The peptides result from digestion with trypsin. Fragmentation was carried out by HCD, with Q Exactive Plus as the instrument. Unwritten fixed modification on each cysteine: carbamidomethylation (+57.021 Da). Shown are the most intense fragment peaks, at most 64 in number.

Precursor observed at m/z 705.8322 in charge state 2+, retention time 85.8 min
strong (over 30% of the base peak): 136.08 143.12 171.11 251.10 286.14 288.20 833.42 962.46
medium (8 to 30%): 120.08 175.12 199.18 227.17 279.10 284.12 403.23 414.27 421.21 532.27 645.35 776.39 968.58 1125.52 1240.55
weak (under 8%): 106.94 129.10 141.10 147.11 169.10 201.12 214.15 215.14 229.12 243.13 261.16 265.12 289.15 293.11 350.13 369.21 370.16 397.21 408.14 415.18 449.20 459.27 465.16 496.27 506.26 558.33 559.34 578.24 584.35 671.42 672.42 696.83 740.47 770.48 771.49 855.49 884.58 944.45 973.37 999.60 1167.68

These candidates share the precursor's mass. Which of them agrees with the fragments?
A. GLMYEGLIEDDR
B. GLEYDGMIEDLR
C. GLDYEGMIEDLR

GLDYEGMIEDLR (C).

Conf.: 0.99
Matched peaks: 833.42 -> y7, 143.12 -> a2, 962.46 -> y8, 288.20 -> y2, 286.14 -> b3, 171.11 -> b2, 251.10 -> internal DY-CO, 136.08 -> immonium Y, 1240.55 -> y10, 645.35 -> y5, 1125.52 -> y9, 532.27 -> y4, 279.10 -> internal DY, 175.12 -> y1, 776.39 -> y6, 421.21 -> a4, 403.23 -> y3, 293.11 -> internal YE, 944.45 -> y8-H2O, 465.16 -> internal DYEG, 265.12 -> internal YE-CO, 229.12 -> internal LD, 215.14 -> internal IE-CO, 350.13 -> internal YEG, 408.14 -> internal DYE, 696.83 -> parent-H2O²⁺, 201.12 -> internal LD-CO, 243.13 -> internal IE, 449.20 -> b4, 578.24 -> b5